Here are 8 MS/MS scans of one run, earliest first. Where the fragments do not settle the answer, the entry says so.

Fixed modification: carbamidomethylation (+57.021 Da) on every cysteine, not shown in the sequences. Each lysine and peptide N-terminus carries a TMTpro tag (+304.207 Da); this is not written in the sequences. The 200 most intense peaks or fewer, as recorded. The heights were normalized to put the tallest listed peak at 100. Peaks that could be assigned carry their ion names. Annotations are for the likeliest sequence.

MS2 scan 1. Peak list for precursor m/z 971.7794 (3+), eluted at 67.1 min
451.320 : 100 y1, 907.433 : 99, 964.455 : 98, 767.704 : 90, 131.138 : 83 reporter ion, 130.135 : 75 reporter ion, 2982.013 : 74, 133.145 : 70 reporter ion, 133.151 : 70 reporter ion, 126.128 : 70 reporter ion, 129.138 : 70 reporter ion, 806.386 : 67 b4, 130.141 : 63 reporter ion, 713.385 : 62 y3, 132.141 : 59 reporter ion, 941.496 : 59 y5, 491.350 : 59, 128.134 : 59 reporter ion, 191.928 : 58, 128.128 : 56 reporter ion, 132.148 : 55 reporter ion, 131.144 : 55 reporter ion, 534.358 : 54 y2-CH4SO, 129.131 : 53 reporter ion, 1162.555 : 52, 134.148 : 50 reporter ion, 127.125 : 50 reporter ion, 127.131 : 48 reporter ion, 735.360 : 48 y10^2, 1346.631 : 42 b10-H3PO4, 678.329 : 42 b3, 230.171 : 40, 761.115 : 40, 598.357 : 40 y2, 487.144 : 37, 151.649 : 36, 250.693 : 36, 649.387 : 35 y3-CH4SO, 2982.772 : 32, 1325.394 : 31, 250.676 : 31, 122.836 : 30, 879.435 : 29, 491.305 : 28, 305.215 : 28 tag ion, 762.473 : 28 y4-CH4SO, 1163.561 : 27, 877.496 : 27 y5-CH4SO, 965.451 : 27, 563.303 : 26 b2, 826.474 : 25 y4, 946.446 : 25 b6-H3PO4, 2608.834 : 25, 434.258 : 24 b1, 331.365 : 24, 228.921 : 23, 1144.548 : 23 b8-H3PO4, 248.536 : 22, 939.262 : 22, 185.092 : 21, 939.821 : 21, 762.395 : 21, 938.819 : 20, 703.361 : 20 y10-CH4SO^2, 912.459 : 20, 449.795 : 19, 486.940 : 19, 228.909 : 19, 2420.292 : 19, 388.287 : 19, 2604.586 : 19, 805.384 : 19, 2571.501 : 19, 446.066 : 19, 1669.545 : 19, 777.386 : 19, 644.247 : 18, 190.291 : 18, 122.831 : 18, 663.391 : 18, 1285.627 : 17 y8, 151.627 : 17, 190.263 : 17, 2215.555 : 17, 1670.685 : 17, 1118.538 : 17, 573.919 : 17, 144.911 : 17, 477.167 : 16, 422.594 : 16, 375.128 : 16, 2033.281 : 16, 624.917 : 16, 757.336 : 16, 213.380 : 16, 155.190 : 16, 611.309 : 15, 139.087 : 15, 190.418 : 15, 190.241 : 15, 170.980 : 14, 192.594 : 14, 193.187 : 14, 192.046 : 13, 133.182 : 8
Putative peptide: EEN[Deamidated]QT[Phospho]GPTTTPSDTQDLDM[Oxidation]K
Chance of being right: 90%
Theoretical neutral mass: 2912.3131 Da | Bond coverage: 11 of 19 | Protein: Paralemmin-1 (Palm, Q9Z0P4) | Residues: 354-373 | Precursor neutral mass: 2912.316 Da | Order taken from the database: T5-T10, P11-S12, D13-Q15

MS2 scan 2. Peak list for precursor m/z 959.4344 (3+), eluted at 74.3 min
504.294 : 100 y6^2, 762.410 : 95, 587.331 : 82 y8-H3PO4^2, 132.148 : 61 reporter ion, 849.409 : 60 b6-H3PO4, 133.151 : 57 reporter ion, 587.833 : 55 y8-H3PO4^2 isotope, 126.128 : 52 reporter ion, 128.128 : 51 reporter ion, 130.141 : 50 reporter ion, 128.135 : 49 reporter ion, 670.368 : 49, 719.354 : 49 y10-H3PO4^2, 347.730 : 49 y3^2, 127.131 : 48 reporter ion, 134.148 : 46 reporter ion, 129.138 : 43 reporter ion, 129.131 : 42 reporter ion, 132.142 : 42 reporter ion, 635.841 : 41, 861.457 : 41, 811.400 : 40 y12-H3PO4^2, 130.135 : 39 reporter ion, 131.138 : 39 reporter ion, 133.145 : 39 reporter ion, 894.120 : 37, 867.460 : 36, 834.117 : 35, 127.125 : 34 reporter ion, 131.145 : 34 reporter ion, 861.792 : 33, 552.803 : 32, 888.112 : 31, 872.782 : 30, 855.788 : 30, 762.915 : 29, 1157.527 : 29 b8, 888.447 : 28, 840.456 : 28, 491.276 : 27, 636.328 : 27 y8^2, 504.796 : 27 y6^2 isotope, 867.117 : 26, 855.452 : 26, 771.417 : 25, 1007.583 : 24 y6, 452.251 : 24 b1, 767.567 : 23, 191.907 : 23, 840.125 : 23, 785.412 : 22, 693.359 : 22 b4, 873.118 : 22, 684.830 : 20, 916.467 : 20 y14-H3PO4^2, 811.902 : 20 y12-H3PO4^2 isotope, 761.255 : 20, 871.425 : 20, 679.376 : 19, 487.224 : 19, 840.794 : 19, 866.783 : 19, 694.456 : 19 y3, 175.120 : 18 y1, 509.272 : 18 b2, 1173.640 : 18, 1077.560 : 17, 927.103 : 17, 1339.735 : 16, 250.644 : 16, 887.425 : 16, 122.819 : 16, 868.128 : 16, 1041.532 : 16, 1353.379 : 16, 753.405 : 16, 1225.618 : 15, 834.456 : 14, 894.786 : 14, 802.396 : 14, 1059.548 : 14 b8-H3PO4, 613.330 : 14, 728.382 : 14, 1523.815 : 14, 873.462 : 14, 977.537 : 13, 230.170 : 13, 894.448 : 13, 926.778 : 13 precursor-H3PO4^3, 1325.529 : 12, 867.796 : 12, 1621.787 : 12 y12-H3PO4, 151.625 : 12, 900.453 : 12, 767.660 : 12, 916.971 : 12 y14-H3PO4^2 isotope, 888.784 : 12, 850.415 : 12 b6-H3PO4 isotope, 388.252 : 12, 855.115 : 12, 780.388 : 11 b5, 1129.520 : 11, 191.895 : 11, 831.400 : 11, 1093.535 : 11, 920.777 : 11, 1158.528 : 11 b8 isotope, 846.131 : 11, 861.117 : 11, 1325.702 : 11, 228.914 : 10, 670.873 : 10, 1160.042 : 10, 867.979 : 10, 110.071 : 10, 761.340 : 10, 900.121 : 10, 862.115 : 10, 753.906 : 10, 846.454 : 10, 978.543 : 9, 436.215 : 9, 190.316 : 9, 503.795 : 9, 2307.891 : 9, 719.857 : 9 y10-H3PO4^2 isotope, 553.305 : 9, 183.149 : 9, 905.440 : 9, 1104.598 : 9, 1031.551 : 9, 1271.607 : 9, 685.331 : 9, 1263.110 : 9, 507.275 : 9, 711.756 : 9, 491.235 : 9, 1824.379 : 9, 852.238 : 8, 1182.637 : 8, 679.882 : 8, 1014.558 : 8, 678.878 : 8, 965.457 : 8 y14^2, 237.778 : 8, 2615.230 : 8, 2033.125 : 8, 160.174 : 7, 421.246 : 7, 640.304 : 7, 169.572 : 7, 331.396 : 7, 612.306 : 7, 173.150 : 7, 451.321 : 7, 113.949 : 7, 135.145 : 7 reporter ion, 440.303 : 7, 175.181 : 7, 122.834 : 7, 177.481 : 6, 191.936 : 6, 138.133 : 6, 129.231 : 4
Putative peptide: M[Oxidation]GPSSS[Phospho]PIPSPS[Phospho]PS[Phospho]PTDSKR
Chance of being right: 80%
Runners-up: M[Oxidation]GPSSS[Phospho]PIPS[Phospho]PSPS[Phospho]PTDSKR [20%]
The fragments leave the site open.
Protein: Protein kinase C gamma type (Prkcg, P63318) | Residues: 317-336 | Precursor neutral mass: 2875.281 Da

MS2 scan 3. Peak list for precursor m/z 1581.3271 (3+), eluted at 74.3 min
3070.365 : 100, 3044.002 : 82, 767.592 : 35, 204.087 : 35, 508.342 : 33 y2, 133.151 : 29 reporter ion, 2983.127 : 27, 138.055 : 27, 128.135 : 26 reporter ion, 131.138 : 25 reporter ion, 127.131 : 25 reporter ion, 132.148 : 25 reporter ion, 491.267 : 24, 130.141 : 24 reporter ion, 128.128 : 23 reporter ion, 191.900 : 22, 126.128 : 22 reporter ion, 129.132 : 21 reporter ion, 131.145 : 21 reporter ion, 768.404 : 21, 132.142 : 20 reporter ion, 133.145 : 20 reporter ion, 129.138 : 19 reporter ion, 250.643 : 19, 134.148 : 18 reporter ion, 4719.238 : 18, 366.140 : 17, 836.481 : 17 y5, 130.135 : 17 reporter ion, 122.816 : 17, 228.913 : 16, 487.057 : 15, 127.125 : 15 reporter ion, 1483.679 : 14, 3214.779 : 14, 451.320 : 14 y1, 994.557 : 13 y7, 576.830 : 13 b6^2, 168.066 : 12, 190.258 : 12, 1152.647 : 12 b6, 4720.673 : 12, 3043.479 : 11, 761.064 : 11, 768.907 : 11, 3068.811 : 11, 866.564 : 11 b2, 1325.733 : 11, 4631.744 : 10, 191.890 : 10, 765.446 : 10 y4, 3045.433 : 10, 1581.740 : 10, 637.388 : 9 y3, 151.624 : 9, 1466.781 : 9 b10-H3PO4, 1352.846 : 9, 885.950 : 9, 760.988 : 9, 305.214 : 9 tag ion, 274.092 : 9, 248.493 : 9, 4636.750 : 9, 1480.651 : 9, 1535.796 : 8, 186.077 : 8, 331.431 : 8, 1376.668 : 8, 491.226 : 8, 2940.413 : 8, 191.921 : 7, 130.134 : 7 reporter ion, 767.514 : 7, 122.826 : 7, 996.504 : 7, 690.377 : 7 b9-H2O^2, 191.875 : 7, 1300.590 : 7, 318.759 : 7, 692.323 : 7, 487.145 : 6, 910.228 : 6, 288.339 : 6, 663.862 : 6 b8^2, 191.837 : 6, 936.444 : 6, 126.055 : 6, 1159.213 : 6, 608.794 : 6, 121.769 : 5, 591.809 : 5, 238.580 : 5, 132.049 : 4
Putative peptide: KEGGGDSSAS[Phospho]S[Phospho]PTEEEQEQGEMS[Phospho]ACSDEGTAQEGK
Chance of being right: 10%
Runners-up: KEGGGDSSAS[Phospho]S[Phospho]PTEEEQEQGEMSACS[Phospho]DEGTAQEGK [10%]; KEGGGDSS[Phospho]ASS[Phospho]PTEEEQEQGEMS[Phospho]ACSDEGTAQEGK [5%]; KEGGGDS[Phospho]SASS[Phospho]PTEEEQEQGEMS[Phospho]ACSDEGTAQEGK [5%]
The fragments leave the site open.
Precursor neutral mass: 4740.959 Da

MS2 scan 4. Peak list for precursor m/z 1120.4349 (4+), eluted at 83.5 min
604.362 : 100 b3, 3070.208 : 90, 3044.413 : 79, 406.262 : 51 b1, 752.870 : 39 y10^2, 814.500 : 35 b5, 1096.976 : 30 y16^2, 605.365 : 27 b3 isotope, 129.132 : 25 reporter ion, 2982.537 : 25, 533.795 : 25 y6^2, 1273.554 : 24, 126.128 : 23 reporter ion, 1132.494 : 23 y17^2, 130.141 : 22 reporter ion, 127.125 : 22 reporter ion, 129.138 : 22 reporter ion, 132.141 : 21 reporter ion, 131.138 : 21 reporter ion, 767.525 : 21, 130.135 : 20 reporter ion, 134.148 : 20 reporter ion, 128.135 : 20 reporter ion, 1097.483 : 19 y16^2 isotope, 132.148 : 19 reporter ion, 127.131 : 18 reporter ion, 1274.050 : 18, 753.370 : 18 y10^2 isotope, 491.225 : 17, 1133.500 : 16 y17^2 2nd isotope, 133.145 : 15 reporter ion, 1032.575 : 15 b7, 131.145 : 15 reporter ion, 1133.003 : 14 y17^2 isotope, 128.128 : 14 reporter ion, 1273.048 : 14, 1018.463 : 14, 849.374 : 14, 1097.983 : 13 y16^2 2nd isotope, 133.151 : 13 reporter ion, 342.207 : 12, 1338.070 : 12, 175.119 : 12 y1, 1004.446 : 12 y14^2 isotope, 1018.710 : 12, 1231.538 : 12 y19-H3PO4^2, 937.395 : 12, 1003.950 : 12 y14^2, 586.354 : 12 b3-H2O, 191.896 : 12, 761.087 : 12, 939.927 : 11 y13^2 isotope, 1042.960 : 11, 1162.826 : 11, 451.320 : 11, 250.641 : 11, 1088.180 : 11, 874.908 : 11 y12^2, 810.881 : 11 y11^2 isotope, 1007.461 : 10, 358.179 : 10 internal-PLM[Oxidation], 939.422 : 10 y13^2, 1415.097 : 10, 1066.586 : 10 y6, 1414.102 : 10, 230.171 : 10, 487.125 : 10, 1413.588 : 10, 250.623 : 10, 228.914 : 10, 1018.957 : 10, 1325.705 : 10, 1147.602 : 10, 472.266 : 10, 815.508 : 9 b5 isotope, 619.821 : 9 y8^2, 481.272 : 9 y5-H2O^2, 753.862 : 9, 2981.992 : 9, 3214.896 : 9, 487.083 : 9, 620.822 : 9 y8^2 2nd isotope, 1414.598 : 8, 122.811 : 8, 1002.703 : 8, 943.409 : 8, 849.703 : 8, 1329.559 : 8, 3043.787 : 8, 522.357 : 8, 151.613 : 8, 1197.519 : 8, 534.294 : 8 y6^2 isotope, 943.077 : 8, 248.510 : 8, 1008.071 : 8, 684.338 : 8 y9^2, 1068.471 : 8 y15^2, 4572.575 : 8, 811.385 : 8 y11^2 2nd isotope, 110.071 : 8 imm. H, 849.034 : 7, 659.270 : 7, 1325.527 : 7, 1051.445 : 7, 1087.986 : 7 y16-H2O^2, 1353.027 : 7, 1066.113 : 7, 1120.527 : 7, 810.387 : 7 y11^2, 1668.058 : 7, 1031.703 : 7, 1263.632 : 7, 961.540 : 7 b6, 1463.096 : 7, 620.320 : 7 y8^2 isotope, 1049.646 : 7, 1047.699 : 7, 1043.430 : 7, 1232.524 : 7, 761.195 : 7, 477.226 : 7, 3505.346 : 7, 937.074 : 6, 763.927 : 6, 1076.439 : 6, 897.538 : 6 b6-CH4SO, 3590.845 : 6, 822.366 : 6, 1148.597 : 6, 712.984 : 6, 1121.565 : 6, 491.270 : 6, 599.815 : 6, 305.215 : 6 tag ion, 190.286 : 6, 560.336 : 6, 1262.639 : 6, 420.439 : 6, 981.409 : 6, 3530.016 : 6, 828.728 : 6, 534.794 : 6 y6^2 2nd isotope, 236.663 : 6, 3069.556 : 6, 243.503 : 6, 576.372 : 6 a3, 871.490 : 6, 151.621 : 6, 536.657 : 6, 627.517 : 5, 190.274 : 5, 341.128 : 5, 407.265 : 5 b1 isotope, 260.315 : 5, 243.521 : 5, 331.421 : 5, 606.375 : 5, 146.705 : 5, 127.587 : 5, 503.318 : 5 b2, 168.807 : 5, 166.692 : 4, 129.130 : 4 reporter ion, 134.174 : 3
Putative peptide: TPTPLM[Oxidation]ANDS[Phospho]T[Phospho]ET[Phospho]S[Phospho]EAGEEEEDHEGDSENKER
Chance of being right: 95%
Theoretical neutral mass: 4477.7241 Da | Bond coverage: 18 of 31 | Precursor neutral mass: 4477.710 Da | Order taken from the database: P4-L5, N8-E15, G25-D26, S27-E31

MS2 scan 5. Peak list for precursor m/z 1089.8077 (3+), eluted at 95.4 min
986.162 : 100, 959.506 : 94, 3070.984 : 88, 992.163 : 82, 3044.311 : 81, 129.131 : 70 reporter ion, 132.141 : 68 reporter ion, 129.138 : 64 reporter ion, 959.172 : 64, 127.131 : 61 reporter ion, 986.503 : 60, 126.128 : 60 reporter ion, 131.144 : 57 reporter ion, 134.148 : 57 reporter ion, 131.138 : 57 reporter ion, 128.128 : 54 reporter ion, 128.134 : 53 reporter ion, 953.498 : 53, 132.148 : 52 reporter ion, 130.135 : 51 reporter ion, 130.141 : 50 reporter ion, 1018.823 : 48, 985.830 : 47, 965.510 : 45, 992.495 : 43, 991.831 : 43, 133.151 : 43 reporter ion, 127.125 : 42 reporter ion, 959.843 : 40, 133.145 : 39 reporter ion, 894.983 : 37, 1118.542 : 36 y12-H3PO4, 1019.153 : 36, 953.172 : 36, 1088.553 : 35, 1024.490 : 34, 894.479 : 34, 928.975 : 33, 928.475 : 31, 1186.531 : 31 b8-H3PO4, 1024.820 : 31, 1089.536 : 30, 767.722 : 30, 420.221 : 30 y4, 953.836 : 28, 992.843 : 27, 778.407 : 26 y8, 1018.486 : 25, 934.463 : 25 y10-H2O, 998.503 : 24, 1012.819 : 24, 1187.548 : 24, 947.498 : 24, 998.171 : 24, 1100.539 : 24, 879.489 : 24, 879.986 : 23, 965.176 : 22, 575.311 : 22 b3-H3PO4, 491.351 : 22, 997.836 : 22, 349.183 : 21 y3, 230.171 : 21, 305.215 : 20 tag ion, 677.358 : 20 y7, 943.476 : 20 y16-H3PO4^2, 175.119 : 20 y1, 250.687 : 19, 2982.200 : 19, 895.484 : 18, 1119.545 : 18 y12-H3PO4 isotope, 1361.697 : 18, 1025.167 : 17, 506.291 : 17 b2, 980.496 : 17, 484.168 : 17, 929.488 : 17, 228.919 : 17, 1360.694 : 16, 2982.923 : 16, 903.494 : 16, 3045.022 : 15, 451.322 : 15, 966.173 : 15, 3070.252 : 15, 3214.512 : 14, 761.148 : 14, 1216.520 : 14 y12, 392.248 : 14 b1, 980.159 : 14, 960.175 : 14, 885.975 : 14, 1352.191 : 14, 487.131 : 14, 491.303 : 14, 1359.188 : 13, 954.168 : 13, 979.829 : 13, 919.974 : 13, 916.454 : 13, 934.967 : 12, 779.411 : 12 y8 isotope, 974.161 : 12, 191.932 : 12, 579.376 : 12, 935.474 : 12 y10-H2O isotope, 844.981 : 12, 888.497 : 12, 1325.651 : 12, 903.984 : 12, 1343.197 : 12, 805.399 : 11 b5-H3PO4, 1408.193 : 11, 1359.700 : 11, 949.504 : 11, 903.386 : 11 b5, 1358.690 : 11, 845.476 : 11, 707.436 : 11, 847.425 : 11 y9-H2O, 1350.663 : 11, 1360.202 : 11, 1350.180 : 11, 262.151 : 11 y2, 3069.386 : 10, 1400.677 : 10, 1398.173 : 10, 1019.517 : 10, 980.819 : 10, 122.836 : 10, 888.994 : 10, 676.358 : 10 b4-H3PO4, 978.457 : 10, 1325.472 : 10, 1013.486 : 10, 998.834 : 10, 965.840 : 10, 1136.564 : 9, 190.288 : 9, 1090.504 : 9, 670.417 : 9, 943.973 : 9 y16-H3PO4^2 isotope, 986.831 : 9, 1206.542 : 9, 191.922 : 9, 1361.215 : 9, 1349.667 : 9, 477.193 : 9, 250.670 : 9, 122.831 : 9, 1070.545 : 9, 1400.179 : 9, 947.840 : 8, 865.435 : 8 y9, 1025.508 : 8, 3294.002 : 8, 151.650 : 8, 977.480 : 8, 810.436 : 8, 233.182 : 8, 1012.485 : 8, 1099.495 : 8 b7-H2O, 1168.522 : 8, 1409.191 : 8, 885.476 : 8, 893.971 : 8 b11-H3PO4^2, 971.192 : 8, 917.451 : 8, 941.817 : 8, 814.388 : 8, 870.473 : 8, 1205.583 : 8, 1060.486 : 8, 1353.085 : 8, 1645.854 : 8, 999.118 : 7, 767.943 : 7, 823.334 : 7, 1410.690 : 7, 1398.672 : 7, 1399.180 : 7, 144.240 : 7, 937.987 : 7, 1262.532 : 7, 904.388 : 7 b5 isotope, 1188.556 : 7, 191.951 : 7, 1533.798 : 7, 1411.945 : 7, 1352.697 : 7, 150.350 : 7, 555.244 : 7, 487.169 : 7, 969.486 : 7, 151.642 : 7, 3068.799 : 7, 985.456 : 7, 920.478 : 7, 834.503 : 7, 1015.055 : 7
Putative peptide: SNS[Phospho]TETLS[Phospho]PAKS[Phospho]PS[Phospho]SSTGSIASSR
Chance of being right: 75%
Runners-up: SNS[Phospho]TET[Phospho]LSPAKS[Phospho]PS[Phospho]SSTGSIASSR [15%]; SNS[Phospho]TET[Phospho]LS[Phospho]PAKSPSS[Phospho]STGSIASSR [5%]
The fragments leave the site open.
Protein: Disintegrin and metalloproteinase domain-containing protein 22 (Adam22, Q9R1V6) | Residues: 853-876 | Precursor neutral mass: 3266.401 Da

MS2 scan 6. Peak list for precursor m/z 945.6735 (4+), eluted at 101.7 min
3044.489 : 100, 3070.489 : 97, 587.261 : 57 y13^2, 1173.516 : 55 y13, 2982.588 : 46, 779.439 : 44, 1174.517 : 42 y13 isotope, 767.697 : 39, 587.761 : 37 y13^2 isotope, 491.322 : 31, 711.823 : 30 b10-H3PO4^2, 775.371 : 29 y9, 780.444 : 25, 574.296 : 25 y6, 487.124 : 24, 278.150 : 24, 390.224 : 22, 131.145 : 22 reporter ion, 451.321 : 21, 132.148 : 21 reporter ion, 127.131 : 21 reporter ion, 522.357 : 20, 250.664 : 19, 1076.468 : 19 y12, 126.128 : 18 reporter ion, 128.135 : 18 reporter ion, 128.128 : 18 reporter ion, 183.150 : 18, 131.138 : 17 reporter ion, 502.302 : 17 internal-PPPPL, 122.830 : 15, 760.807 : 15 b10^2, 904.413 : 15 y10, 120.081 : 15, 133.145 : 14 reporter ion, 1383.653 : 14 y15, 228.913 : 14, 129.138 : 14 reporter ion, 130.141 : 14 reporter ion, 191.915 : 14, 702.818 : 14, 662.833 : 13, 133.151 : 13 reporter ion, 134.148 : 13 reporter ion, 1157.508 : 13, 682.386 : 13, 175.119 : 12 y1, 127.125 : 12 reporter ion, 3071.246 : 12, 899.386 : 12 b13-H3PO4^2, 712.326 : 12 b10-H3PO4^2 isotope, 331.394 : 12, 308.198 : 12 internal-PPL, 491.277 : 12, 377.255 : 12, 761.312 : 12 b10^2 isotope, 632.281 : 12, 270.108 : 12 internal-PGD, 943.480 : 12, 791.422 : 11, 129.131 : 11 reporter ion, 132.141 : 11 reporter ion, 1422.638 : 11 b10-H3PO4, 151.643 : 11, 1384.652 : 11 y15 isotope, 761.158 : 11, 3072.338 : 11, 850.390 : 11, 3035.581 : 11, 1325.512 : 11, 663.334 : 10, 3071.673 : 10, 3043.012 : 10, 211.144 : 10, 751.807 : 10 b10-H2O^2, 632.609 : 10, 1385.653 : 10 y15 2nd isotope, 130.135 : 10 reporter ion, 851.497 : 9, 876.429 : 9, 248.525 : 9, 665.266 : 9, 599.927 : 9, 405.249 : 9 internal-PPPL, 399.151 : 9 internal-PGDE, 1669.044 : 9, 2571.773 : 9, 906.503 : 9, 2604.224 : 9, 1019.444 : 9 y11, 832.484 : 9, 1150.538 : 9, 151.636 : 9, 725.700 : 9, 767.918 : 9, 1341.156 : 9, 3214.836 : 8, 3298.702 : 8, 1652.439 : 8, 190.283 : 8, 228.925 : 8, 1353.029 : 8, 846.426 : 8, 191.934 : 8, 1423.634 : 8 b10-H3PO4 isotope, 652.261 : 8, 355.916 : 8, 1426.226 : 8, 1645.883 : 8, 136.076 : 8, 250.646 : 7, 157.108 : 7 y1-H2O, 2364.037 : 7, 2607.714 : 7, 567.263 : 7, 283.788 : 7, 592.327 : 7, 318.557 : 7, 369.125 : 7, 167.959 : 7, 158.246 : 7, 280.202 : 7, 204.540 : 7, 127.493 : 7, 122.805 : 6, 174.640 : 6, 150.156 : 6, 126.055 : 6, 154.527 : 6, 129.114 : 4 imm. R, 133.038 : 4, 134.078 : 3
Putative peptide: RTSLDS[Phospho]GHS[Phospho]DPPT[Phospho]PPPPLPLPGDEGGSPASGSR
Chance of being right: 45%
Runners-up: RTS[Phospho]LDS[Phospho]GHSDPPT[Phospho]PPPPLPLPGDEGGSPASGSR [15%]; RTS[Phospho]LDSGHS[Phospho]DPPT[Phospho]PPPPLPLPGDEGGSPASGSR [10%]; RT[Phospho]SLDS[Phospho]GHSDPPT[Phospho]PPPPLPLPGDEGGSPASGSR [10%]
The fragments leave the site open.
Precursor neutral mass: 3778.665 Da

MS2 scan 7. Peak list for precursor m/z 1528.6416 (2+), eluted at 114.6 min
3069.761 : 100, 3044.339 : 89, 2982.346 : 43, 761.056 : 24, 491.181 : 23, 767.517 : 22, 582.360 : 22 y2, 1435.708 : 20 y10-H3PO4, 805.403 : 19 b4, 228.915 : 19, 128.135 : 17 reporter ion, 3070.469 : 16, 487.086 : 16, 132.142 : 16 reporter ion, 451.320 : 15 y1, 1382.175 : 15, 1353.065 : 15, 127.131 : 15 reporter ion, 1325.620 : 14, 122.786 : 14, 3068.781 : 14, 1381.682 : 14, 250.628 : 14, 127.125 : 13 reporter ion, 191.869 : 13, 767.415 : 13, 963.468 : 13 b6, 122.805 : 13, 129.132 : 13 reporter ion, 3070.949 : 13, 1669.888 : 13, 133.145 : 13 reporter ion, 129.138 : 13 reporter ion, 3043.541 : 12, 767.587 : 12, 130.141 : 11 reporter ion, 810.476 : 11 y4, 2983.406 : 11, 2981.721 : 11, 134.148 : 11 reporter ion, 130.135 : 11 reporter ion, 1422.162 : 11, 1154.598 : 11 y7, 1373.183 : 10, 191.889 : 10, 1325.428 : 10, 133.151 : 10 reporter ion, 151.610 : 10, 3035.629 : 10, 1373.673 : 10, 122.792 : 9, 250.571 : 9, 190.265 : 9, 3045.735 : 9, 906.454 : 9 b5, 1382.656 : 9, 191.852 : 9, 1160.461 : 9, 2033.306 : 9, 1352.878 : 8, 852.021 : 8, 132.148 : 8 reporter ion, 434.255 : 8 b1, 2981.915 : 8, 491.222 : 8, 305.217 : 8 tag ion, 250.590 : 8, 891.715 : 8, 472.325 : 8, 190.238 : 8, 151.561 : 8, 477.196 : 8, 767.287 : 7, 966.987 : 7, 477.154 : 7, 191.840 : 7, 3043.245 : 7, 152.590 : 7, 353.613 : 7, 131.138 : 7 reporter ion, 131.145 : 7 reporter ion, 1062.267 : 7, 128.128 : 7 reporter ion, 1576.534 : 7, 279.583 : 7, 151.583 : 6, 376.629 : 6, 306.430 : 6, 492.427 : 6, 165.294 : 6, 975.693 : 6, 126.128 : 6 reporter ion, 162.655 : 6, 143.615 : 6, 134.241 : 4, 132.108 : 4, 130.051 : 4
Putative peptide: EENQTGPT[Phospho]TT[Phospho]PS[Phospho]DTQDLDMK
Chance of being right: 40%
Runners-up: EENQTGPTT[Phospho]T[Phospho]PS[Phospho]DTQDLDMK [30%]; EENQTGPT[Phospho]T[Phospho]TPS[Phospho]DTQDLDMK [10%]
The fragments leave the site open.
Precursor neutral mass: 3055.269 Da

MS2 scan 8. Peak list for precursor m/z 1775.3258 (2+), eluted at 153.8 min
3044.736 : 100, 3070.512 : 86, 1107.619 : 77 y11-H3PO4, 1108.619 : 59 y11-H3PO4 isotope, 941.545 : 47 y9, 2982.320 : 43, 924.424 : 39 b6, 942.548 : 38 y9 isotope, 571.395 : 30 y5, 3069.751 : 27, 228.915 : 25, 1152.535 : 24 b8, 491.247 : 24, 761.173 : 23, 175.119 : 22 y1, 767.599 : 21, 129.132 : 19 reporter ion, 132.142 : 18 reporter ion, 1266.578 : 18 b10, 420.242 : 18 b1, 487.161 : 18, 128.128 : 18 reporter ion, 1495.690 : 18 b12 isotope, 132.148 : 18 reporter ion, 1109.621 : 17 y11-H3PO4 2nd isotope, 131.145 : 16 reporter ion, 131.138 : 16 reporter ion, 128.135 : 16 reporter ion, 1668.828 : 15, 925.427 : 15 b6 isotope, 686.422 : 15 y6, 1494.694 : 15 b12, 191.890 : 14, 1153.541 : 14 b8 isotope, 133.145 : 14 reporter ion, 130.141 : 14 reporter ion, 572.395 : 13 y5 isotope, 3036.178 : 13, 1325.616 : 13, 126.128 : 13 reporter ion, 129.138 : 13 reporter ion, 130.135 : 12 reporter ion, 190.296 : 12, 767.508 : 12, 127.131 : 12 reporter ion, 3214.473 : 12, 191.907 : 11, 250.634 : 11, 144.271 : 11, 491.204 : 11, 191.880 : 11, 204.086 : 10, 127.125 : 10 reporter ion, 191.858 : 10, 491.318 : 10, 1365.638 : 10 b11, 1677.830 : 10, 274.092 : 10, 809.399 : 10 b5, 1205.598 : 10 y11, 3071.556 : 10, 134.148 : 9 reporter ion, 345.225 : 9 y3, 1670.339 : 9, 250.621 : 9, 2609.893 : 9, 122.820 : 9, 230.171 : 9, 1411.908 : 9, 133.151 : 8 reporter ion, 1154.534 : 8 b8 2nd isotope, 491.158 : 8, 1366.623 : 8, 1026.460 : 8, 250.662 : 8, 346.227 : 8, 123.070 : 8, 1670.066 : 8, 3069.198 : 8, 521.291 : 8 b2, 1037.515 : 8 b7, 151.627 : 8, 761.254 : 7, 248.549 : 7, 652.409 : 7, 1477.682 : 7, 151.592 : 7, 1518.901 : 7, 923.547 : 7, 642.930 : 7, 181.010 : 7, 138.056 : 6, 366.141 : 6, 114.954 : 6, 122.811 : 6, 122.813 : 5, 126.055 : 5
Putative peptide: DTSSNDIN[Deamidated]GGVEPT[Phospho]PSTVSTPS[Phospho]PSADLLGLR
Chance of being right: 90%
Theoretical neutral mass: 3548.6133 Da | Bond coverage: 15 of 30 | Protein: AP-2 complex subunit alpha-1 (Ap2a1, P17426) | Residues: 634-664 | Precursor neutral mass: 3548.637 Da | Order taken from the database: S3-N5, P13-T20, P21-S22, P23-A25, G29-L30

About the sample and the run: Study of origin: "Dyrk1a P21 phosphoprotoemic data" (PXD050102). Sample source (organism): Mus musculus. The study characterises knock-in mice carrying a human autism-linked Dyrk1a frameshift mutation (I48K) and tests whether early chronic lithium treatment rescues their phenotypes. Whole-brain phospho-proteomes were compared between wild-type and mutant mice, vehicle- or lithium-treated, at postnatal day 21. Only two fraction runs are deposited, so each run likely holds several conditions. Experimental condition: material: whole brain; time: postnatal day 21; extract: phosphopeptide immunoaffinity enrichment. Proteins were subjected to digestion with trypsin. Peptides were fragmented with HCD and the spectra were recorded on Orbitrap Fusion.